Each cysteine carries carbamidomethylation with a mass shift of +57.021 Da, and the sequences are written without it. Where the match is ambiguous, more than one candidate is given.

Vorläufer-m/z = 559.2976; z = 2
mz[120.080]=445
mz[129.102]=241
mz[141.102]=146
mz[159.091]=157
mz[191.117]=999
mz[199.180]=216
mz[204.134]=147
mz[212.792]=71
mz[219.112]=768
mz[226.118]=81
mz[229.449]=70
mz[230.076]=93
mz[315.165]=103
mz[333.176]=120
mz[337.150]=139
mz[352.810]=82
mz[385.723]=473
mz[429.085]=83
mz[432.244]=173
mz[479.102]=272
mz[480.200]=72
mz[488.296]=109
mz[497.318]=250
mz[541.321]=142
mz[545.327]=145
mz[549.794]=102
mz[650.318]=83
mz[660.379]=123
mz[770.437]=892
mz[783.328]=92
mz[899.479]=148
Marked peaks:
  204.134 y2+
  333.176 y3+
  432.244 y4+
  545.327 y5+
  770.437 y7+
  385.723 y7++
  899.479 y8+
  219.112 b2+
  129.102 y1-H2O+
  315.165 y3-H2O+
  191.117 a2+
  226.118 internal PQ
  120.080 imm(F)
Best match: AFEPQLVEGK
Chance of being right: 99%
Modifications: none
Chemical formula: C51H80N12O16
Mass error: -0.8 ppm
Bond coverage: 6 of 9
Taxon: Mycolicibacterium smegmatis
Stretches of unproven order: A1-F2, P4-Q5, G9-K10

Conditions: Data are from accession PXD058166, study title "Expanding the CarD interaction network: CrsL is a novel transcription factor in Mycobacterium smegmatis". Sample species: Mycolicibacterium smegmatis. The sample: material: cells; genotype: CarD-FLAG; treatment: anhydrotetracycline induction; dose: 1 ng/mL anhydrotetracycline; time: exponential phase (6 h); medium: Middlebrook 7H9 with 0.2% glycerol and 0.05% Tween 80; extract: anti-FLAG immunoprecipitation eluate. Enzymatic digestion was performed using trypsin. Acquisition: HCD on Orbitrap Fusion Lumos.